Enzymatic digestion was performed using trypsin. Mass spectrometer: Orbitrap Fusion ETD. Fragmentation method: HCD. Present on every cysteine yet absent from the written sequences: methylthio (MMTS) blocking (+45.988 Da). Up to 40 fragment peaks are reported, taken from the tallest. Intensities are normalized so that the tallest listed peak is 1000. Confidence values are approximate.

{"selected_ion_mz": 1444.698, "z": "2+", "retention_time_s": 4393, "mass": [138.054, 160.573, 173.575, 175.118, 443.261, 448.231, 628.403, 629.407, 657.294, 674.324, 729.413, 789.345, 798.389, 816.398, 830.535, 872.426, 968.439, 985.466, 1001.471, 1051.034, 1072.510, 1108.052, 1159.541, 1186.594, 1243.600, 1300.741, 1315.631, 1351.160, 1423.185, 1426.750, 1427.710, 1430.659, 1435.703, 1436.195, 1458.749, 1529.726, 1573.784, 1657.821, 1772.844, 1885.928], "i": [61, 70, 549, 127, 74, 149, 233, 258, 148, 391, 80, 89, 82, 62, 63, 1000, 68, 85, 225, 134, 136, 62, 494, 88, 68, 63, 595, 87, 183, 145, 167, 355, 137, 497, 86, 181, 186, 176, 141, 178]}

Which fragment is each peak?
  175.118 y1
  448.231 y3
  674.324 y5
  872.426 y7
  1001.471 y8
  1072.510 y9
  1159.541 y10
  1315.631 y12
  1430.659 y13
  1529.726 y14
  1657.821 y15
  1772.844 y16
  1885.928 y17
  789.345 b8
  1458.749 b14
  1573.784 b15
  1108.052 b22^2
  985.466 b10-H2O
  1435.703 precursor-H2O^2
  1436.195 precursor-NH3^2

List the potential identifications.
TSNTNGVDTILDKVDGVSAEPTPESWR, confident